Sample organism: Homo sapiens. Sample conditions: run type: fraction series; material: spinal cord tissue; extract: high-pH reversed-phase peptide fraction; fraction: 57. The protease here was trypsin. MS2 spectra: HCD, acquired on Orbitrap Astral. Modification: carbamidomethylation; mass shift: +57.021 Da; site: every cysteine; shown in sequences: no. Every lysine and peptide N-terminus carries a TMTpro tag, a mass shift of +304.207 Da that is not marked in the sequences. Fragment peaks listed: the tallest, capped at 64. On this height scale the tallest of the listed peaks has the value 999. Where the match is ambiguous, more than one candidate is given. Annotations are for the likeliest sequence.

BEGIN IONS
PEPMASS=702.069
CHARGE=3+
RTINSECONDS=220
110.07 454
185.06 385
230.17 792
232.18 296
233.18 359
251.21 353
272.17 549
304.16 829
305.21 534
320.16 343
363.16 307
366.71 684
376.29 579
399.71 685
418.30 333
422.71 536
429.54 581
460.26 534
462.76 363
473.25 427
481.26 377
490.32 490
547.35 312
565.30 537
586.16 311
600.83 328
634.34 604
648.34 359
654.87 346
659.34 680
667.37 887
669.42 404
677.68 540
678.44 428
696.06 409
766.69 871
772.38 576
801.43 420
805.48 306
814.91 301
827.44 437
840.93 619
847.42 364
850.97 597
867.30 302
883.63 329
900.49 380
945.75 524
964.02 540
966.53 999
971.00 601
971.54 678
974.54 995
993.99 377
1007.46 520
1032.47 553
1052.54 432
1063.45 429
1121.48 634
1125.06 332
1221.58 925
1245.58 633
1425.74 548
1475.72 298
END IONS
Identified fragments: {"305.21": "cleaved tag", "376.29": "a1", "634.34": "b3", "669.42": "y6-H2O²⁺", "678.44": "y6²⁺", "696.06": "prec-H2O³⁺", "827.44": "b9²⁺", "850.97": "y9²⁺", "883.63": "y2", "1007.46": "b6", "1221.58": "b8"}
Rank 1: VDDN(+0.98)EETIKK
ID confidence: high, 90%
Mods: deamidation on N4
Molecular formula: C73[13C]21H157N15[15N]6O31
Matched intensity: 18%
Bond coverage: 6 of 9
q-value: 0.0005
Source protein: Adenylate kinase isoenzyme 1 (AK1, P00568)
Location: 139-148
Measured neutral mass: 2103.185 Da